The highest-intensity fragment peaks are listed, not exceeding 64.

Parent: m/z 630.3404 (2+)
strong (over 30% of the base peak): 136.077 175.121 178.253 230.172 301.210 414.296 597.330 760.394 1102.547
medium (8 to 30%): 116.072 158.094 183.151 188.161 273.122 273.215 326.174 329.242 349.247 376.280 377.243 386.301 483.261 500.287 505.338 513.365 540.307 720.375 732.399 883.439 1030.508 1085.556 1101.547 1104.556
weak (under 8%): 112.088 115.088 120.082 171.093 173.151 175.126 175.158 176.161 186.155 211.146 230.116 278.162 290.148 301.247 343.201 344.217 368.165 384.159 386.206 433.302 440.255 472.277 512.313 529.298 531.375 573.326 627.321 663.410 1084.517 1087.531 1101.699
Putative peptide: (tmt)-FYGYPIDR - confident
Formula: C58[13C]4H87N12[15N]O15; Calculated mass: 1258.6549 Da; Intensity explained: 58%; Backbone bonds with an ion: 6 of 7; Taxon: Desulfitobacterium hafniense; Measured neutral mass: 1258.666 Da
Assigned peaks: {"175.121": "y1", "290.148": "y2", "500.287": "y4", "720.375": "y6", "883.439": "y7", "377.243": "b1", "540.307": "b2", "597.330": "b3", "760.394": "b4", "1085.556": "b7", "158.094": "y1-NH3", "273.122": "y2-NH3", "386.206": "y3-NH3", "483.261": "y4-NH3", "349.247": "a1", "512.313": "a2", "732.399": "a4", "183.151": "int(PI-CO)", "211.146": "int(PI)", "326.174": "int(PID)", "384.159": "int(YGY)", "112.088": "imm. R-NH3", "120.082": "imm. F", "136.077": "imm. Y", "230.172": "intact tag"}

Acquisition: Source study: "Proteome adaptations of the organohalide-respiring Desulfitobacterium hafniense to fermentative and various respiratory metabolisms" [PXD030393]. In terms of species, the sample is from Desulfitobacterium hafniense DCB-2. Sample conditions: strain: DCB-2; material: cells; extract: OFF-Gel peptide fraction; fraction: 06. Digestion of the proteins employed trypsin. Run on Orbitrap Fusion Lumos, fragmented with HCD.